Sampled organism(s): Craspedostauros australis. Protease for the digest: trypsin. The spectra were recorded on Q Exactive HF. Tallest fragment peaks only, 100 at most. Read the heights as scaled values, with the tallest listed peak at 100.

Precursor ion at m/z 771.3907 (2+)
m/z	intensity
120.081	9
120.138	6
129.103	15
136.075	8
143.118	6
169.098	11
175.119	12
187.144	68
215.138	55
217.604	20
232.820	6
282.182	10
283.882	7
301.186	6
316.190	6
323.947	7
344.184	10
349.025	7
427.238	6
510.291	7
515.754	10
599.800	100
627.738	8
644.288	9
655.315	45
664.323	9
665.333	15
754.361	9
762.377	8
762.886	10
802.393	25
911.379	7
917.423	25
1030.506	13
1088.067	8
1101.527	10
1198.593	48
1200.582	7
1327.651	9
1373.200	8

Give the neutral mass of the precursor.
That works out to 1540.767 Da: (m/z − 1.00728) × 2.

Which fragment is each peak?
* 120.081 = immonium F
* 169.098 = internal PA
* 175.119 = y1
* 187.144 = a2
* 215.138 = b2
* 282.182 = internal PAL
* 316.190 = a3
* 344.184 = b3
* 515.754 = y9 2+
* 599.800 = y11 2+
* 655.315 = y12-H2O 2+
* 664.323 = y12 2+
* 665.333 = y6
* 762.377 = p-H2O 2+
* 762.886 = p-NH3 2+
* 802.393 = y7
* 917.423 = y8
* 1030.506 = y9
* 1101.527 = y10
* 1198.593 = y11
* 1327.651 = y12

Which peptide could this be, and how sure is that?
TLEPALDHQFASGR, very high, 99%